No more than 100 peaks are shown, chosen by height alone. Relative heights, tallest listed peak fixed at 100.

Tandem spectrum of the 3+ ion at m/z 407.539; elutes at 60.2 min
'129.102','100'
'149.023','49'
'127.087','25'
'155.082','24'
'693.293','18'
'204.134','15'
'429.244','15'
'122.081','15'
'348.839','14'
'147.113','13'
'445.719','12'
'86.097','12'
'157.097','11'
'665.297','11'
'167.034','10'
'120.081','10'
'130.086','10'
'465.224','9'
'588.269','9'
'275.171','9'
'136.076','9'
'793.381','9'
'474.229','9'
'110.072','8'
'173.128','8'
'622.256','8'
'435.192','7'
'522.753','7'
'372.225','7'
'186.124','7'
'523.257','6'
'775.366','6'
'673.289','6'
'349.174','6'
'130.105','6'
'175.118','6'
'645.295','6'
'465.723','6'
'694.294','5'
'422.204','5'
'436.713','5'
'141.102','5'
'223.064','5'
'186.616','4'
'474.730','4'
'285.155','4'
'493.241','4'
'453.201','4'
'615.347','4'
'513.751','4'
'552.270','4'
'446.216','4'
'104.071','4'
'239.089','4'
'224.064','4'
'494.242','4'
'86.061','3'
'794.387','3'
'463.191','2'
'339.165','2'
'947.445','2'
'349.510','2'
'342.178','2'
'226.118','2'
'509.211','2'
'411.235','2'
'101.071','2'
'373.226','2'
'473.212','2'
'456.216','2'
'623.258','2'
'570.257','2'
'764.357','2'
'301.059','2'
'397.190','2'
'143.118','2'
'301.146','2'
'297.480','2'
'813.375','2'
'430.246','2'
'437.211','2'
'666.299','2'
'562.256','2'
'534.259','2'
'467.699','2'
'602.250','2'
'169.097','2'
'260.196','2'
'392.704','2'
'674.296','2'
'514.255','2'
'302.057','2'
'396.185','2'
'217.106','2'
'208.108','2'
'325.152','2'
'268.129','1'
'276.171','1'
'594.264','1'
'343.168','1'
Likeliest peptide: none found
Precursor neutral mass: 1219.595 Da

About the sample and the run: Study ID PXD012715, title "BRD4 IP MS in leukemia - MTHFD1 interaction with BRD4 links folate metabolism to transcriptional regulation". The sample was taken from Homo sapiens. Sample conditions: material: nuclear extract of leukemia cells; treatment: IgG control pull-down; extract: BRD4 immunopurification, on-bead digest. Enzymatic digestion was performed using trypsin. Note that the data were acquired on Q Exactive with HCD fragmentation.